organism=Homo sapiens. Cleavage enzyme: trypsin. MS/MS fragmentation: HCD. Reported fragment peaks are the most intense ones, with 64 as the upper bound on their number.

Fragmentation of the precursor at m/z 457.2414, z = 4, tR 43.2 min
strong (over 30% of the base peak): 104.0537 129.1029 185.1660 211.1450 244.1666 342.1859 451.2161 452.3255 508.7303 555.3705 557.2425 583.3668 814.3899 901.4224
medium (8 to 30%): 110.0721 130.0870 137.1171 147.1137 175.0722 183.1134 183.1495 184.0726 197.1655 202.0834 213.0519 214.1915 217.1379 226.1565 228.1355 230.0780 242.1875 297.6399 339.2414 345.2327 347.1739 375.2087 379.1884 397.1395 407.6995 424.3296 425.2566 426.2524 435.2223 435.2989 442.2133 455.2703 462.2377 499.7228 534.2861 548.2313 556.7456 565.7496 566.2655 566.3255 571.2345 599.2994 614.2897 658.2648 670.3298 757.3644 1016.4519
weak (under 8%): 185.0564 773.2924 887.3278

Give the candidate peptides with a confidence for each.
KIPLMLNDSGSAHSMPK
Conf.: firm, 99%

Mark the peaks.
244.1666 (y2); 129.1029 (y1-H2O); 104.0537 (Imm-M); 342.1859 (internal-PLM); 211.1450 (internal-IP); 452.3255 (b4); 583.3668 (b5); 555.3705 (a5); 557.2425 (y11-NH3 2+); 814.3899 (y8); 901.4224 (y9); 451.2161 (y9 2+); 508.7303 (y10 2+); 407.6995 (y8 2+); 230.0780 (internal-ND); 110.0721 (Imm-H); 599.2994 (y5); 183.1495 (internal-IP-CO); 565.7496 (y11 2+); 424.3296 (a4); 147.1137 (y1); 462.2377 (y4); 455.2703 (internal-IPLM); 226.1565 (y2-H2O); 435.2989 (b4-NH3); 202.0834 (internal-ND-CO); 242.1875 (b2); 228.1355 (internal-LN); 214.1915 (a2); 1016.4519 (y10); 375.2087 (y3); 379.1884 (y7 2+); 757.3644 (y7); 339.2414 (b3); 130.0870 (y1-NH3); 442.2133 (y9-H2O 2+); 556.7456 (y11-H2O 2+); 499.7228 (y10-H2O 2+)

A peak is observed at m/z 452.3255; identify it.
m/z 452.3255: b4, the first 4 residues (KIPL), charge 1+.

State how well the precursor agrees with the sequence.
Theoretical m/z = 457.2379, thus error = +7.6 ppm.